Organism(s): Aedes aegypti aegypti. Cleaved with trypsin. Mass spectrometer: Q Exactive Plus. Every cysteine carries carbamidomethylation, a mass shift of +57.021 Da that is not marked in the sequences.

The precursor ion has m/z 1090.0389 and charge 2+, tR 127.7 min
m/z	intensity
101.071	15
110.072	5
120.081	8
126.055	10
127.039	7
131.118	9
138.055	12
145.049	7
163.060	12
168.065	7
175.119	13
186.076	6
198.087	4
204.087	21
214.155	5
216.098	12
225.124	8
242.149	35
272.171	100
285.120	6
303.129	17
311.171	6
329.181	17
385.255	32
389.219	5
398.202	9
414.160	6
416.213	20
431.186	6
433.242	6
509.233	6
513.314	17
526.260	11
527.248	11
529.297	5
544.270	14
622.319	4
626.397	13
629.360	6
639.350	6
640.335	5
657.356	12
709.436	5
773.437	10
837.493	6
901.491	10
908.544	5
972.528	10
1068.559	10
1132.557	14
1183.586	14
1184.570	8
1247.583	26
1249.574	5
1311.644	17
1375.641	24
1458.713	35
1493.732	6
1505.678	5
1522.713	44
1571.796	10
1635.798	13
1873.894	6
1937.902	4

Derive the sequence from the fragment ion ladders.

Precursor: m/z 1090.0389; charge: 2+; neutral mass: 2178.063 Da.

Reading the y ions from the C-terminus, with water plus a proton (19.018) as the start:
y1 175.119: +156.101 = R
y2 272.171: +97.052 = P
y3 385.255: +113.084 = L/I
y4 513.314: +128.059 = Q
y5 626.397: +113.083 = L/I
y6 773.437: +147.040 = M(+15.99)
y7 901.491: +128.054 = Q
y8 972.528: +71.037 = A
y9 1132.557: +160.029 = C(+57.02)
y10 1247.583: +115.026 = D
y11 1375.641: +128.058 = Q
y12 1522.713: +147.072 = F
y13 1635.798: +113.085 = L/I
y? 1937.902: +302.104 = unidentified residues
Delta (MH+ - last y): 241.17 = a gap (could be K + L/I, in either order)

b series read N-terminus first; origin at a proton (1.007):
b2 242.149: +241.142 = a gap (could be L/I + Q, in either order)
b3 329.181: +87.032 = S
b4 416.213: +87.032 = S
b5 544.270: +128.057 = Q
b6 657.356: +113.086 = L/I

That gives (241.142 Da)SSQLFQDCAQM[+15.9949]LQLPR; these steps do not settle the rest. L = Leu or Ile.

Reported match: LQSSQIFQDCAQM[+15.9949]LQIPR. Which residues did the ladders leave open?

Gap 241.142 -> LQ (241.143)
The whole peptide comes to 2178.056 Da, against 2178.063 measured.

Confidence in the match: high, 99%
Fragment assignments:
y1 175.119
y2 272.171
y3 385.255
y4 513.314
y5 626.397
y6 773.437
y7 901.491
y8 972.528
y9 1132.557
y10 1247.583
y11 1375.641
y12 1522.713
y13 1635.798
y16 1937.902
b2 242.149
b3 329.181
b4 416.213
b5 544.270
b6 657.356
y6-CH4SO 709.436
y7-CH4SO 837.493
y9-CH4SO 1068.559
y10-CH4SO 1183.586
y11-CH4SO 1311.644
y12-CH4SO 1458.713
y12-NH3 1505.678
y13-CH4SO 1571.796
b2-NH3 225.124
b3-H2O 311.171
b4-H2O 398.202
b5-H2O 526.260
b5-NH3 527.248
b6-H2O 639.350
b6-NH3 640.335
a2 214.155
a6 629.360
QS-H2O internal 198.087
QS internal 216.098
QSS-H2O internal 285.120
QSS internal 303.129
QIF internal 389.219
QSSQ internal 431.186
imm Q 101.071
imm F 120.081